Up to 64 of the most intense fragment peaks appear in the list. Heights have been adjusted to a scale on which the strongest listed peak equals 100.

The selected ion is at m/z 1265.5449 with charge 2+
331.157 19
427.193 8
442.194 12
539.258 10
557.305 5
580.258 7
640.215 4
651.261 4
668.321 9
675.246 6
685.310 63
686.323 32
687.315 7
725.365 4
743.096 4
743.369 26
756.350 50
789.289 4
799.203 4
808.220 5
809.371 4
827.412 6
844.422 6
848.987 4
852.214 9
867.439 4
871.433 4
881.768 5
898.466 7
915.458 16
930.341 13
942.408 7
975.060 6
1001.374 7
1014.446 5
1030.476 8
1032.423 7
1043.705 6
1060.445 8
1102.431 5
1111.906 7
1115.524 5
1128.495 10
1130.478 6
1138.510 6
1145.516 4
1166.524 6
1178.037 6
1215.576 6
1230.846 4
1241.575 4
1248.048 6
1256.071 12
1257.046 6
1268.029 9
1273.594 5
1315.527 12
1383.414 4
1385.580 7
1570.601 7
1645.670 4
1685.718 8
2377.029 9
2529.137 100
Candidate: DNLTLWTADNAGEEGGEAPQEPQS as its M+1 isotope
ID confidence: doubtful, 35%
Other contenders: DNLTLWTADN(deam)AGEEGGEAPQEPQS [doubtful, 25%]
A deamidated peptide is hard to tell from a heavier isotope of the unmodified one.
Peak identities (best match):
685.310 y6
756.350 y7
743.369 b6
331.157 y3
915.458 b8
442.194 y4-18
1256.071 parent-18^2
1128.495 y11
1685.718 y17
1030.476 b9
1385.580 y14
942.408 y9
1215.576 b11
844.422 b7
725.365 b6-18

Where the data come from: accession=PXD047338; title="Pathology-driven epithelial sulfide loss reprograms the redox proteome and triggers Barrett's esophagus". Sample from Homo sapiens. Digested with trypsin. Analysis was carried out on timsTOF Pro 2.